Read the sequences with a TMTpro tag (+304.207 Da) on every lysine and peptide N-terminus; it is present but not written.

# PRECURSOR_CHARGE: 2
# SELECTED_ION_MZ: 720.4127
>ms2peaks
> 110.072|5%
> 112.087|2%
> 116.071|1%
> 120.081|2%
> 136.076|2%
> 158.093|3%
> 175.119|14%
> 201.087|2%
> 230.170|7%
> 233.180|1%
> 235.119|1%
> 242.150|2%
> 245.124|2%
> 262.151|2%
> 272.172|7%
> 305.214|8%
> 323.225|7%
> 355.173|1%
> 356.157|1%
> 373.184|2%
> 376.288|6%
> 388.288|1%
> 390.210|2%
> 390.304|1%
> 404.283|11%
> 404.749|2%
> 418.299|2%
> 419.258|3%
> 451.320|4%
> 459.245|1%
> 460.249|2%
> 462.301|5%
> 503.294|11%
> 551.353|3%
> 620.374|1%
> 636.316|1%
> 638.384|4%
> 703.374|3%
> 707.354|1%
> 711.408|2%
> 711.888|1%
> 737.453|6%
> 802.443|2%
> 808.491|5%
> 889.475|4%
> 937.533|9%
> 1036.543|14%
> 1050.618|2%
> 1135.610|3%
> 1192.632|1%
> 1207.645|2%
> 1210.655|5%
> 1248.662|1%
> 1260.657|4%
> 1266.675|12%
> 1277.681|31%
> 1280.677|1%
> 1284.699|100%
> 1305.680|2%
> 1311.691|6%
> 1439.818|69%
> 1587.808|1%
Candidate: VFSVAELQSR [0.99]
PTMs: only the fixed ones | Chemical formula: C58[13C]7H107N15[15N]2O19 | Calculated monoisotopic mass: 1438.8105 Da | Mass error: +0.3 ppm | Backbone bonds with an ion: 9 of 9 | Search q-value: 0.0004 | Protein match: Trafficking protein particle complex subunit 5 (TRAPPC5, Q8IUR0) | Residues: 44-53 | Measured neutral mass: 1438.811 Da | Residues the ladder does not order: none
Peak identities:
112.09: immonium R-NH3
120.08: immonium F
158.09: y1-NH3
175.12: y1
245.12: y2-NH3
262.15: y2
305.21: cleaved tag
373.18: y3-NH3
376.29: a1
390.21: y3
404.28: b1
503.29: y4
551.35: b2
620.37: b3-H2O
638.38: b3
703.37: y6
711.41: precursor-H2O^2
737.45: b4
802.44: y7
808.49: b5
889.48: y8
937.53: b6
1036.54: y9
1050.62: b7
1439.82: precursor

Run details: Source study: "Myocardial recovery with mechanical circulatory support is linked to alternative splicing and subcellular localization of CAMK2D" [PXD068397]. Taxon: Homo sapiens. Digestion of the proteins employed trypsin. Spectra were acquired on Q Exactive HF-X. Where isotope peaks gave a fragment's charge, it was converted to its singly charged m/z.